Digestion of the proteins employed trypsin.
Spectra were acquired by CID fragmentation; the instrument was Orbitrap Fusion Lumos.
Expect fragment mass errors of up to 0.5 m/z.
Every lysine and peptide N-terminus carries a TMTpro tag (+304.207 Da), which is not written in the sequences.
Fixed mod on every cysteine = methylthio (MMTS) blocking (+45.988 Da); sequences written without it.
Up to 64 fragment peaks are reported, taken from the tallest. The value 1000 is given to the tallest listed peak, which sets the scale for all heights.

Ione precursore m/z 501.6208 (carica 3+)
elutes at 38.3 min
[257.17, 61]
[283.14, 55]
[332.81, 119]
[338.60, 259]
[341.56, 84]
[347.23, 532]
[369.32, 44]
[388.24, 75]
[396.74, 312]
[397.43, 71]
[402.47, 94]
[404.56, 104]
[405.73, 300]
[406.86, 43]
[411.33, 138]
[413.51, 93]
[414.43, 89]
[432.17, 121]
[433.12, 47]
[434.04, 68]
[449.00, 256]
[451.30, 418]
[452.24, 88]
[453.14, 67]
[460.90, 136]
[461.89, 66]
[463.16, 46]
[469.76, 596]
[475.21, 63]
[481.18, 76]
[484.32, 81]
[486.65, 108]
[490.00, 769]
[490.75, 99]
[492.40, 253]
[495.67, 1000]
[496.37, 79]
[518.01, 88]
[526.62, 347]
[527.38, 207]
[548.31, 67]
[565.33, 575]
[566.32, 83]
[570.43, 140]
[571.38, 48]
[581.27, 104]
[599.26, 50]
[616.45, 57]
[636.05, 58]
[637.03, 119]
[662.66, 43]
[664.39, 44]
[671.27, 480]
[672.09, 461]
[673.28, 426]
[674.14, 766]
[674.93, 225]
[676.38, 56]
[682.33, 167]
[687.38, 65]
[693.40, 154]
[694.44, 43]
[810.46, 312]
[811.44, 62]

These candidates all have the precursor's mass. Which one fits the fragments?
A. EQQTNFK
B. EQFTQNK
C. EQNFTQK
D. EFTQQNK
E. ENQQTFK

The answer is EFTQQNK, option D.

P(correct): 99%
Fragment annotation: 283.14 -> y2²⁺, 347.23 -> y3²⁺, 396.74 -> b4-H2O²⁺, 405.73 -> b4²⁺, 411.33 -> y4²⁺, 451.30 -> y1, 452.24 -> y1+i, 460.90 -> b5-H2O²⁺, 469.76 -> b5²⁺, 495.67 -> precursor-H2O³⁺, 526.62 -> b6²⁺, 548.31 -> y2-NH3, 565.33 -> y2, 566.32 -> y2+i, 581.27 -> b2, 664.39 -> b3-H2O, 676.38 -> y3-NH3, 682.33 -> b3, 693.40 -> y3, 694.44 -> y3+i, 810.46 -> b4, 811.44 -> b4+i